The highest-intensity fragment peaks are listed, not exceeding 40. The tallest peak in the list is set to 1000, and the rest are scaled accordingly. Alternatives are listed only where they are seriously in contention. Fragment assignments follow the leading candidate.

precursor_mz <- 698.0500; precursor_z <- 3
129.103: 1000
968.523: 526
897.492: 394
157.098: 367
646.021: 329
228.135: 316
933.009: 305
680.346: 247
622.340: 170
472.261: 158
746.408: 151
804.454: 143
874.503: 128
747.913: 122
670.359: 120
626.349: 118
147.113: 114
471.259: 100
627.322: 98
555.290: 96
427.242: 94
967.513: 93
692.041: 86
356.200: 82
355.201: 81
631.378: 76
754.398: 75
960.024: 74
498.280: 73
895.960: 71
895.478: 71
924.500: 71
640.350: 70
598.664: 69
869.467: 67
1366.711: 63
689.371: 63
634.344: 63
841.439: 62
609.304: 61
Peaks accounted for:
129.103 a2+
147.113 y1+
157.098 b2+
228.135 b3+
355.201 b8-NH3++
622.340 y16+++
626.349 y10++
631.378 y5+
646.021 y17+++
692.041 prec-H2O+++
746.408 y6+
747.913 y12++
804.454 y13++
841.439 b9+
874.503 y7+
897.492 y15++
924.500 y16-NH3++
933.009 y16++
960.024 y17-NH3++
968.523 y17++
1366.711 y11+
ID: GVAAGEIKDYTIKDENKLK (0.99)
Mods: none | Elemental formula: C92H154N24O31 | Precursor mass error: +3.3 ppm | Matched intensity: 73% | Cleavages seen: 11 of 18 | Precursor neutral mass: 2091.128 Da | Stretches of unproven order: G1-V2, G5-E6, Y10-I12, E15-L18

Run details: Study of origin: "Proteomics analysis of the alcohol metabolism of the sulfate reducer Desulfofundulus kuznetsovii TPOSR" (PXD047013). The sample derives from Desulfofundulus sp. TPOSR. Recorded for this sample: strain: TPOSR (DSM 110707); genome: GCF_011393055.1; material: cells; treatment: lactate (20 mM) as electron donor; time: mid-exponential phase. Cleavage enzyme: trypsin. How were the spectra acquired? On Orbitrap Exploris 480, using HCD.